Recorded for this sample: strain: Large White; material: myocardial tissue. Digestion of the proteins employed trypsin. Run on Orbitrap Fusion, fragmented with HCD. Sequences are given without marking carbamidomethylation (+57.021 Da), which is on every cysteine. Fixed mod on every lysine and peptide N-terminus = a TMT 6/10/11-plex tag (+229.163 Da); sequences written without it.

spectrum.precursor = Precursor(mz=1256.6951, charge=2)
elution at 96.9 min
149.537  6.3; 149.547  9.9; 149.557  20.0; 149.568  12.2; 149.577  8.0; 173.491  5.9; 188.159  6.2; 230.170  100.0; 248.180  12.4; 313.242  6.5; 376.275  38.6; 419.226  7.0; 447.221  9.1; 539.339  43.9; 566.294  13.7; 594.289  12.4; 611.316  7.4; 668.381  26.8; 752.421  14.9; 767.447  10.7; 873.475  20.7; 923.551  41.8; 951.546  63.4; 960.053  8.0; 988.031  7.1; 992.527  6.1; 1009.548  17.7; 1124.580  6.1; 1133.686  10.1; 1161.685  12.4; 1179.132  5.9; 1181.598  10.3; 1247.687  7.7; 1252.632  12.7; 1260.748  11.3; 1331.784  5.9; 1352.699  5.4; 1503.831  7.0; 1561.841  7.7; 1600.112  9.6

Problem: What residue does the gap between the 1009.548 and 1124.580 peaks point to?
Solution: Spacing 115.032 -> aspartate (D), residue mass 115.027.

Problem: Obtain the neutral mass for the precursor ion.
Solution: Subtract 1.00728 from the m/z and multiply the result by 2: 2511.376 Da.

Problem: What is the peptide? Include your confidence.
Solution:
* GCFKPIVAGDQNVEYK (very high, 99%)

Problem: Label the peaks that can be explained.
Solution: 230.170 whole tag, 376.275 y1, 419.226 a2, 447.221 b2, 539.339 y2, 566.294 a3, 594.289 b3, 668.381 y3, 752.421 b10^2, 767.447 y4, 873.475 b12^2, 923.551 a4, 951.546 b4, 960.053 y13^2, 992.527 y6-17, 1009.548 y6, 1124.580 y7, 1133.686 a6, 1161.685 b6, 1181.598 y8, 1247.687 p-18^2, 1252.632 y9, 1260.748 b7, 1331.784 b8, 1503.831 b10, 1561.841 y12

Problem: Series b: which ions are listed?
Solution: b2, b3, b4, b6, b7, b8, b10 and b12.

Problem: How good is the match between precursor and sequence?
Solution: The calculated m/z equals 1256.6955; accordingly, the error equals -0.3 ppm.